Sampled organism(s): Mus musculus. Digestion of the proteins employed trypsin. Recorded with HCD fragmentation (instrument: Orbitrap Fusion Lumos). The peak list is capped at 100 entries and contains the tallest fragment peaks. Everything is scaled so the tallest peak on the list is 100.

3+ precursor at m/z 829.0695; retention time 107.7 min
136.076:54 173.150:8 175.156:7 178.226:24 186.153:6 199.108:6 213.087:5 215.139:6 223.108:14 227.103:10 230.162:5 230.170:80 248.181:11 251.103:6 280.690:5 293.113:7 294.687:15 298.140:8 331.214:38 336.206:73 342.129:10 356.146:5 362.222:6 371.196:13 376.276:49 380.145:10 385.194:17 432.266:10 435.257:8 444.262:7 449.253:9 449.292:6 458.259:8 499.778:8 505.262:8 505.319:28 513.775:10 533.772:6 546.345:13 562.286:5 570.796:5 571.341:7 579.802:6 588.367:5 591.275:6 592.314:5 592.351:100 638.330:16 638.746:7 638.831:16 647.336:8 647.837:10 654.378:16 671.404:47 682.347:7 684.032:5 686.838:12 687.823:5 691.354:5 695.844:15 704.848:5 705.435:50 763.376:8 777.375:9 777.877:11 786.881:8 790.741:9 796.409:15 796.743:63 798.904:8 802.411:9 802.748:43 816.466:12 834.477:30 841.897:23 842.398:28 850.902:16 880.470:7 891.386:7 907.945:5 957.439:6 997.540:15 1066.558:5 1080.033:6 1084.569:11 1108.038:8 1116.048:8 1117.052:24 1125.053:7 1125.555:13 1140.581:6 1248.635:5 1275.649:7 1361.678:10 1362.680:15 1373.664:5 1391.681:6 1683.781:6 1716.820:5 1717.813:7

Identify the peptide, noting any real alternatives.
#1 (tmt)-TTRT(ph)PEEGGYSYEISEK(tmt) [secure]

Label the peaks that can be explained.
| m/z | ion |
|---|---|
| 136.076 | Y immonium |
| 199.108 | internal-PE-CO |
| 223.108 | internal-YS-CO |
| 227.103 | internal-PE |
| 230.170 | whole tag |
| 251.103 | internal-YS |
| 293.113 | internal-YE |
| 294.687 | b3++ |
| 331.214 | b1 |
| 336.206 | b4-H3PO4++ |
| 356.146 | internal-PEE |
| 376.276 | y1 |
| 380.145 | internal-SYE |
| 385.194 | b4++ |
| 432.266 | b2 |
| 449.253 | b6-H3PO4++ |
| 505.319 | y2 |
| 513.775 | b7-H3PO4++ |
| 570.796 | b9-H3PO4++ |
| 571.341 | b3-NH3 |
| 588.367 | b3 |
| 591.275 | b8++ |
| 592.351 | y3 |
| 671.404 | b4-H3PO4 |
| 695.844 | b11-H3PO4++ |
| 705.435 | y4 |
| 777.375 | b12-H3PO4++ |
| 777.877 | b12-H3PO4++ isotope |
| 796.409 | precursor-H3PO4+++ |
| 816.466 | y5-H2O |
| 834.477 | y5 |
| 841.897 | b13-H3PO4++ |
| 842.398 | b13-H3PO4++ isotope |
| 997.540 | y6 |
| 1066.558 | y7-H2O |
| 1084.569 | y7 |
| 1140.581 | b9-H3PO4 |
| 1361.678 | y10 |
| 1362.680 | y10 isotope |
| 1716.820 | y13 |
| 1717.813 | y13 isotope |

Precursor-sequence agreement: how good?
The m/z should be 829.0682 in theory, so the error is +1.6 ppm.